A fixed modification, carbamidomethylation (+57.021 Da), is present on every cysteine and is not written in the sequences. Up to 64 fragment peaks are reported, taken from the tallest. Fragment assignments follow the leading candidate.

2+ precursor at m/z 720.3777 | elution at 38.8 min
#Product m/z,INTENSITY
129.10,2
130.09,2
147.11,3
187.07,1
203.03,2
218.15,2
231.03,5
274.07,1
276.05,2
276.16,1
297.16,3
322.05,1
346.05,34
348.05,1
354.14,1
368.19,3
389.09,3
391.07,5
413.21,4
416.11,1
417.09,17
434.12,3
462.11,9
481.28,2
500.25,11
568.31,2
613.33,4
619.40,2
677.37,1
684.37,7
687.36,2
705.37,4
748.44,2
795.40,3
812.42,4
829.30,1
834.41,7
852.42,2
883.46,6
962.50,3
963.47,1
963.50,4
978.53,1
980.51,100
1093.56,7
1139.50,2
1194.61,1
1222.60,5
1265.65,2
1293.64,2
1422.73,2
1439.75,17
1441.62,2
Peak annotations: 129.10 (y1-18) | 130.09 (y1-17) | 147.11 (y1) | 218.15 (y2) | 276.16 (b2-18) | 619.40 (b5) | 748.44 (b6) | 978.53 (b8) | 1093.56 (b9) | 1194.61 (a10) | 1222.60 (b10) | 1265.65 (a11) | 1293.64 (b11) | 1439.75 (precursor)
Best match: RHILVETEDEAK
Reliability: strong
Modified residues: none
Chemical formula: C61H102N18O22
Error: -0.5 ppm
Explained intensity: 15%
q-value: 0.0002
Observed mass: 1438.741 Da
Termini: one end was not made by the enzyme

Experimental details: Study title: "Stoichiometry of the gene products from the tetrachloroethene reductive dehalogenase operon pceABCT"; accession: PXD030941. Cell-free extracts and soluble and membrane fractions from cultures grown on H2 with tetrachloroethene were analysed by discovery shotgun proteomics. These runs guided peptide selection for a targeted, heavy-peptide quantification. Digestion: trypsin. Mass spectrometer used: Orbitrap Exploris 480.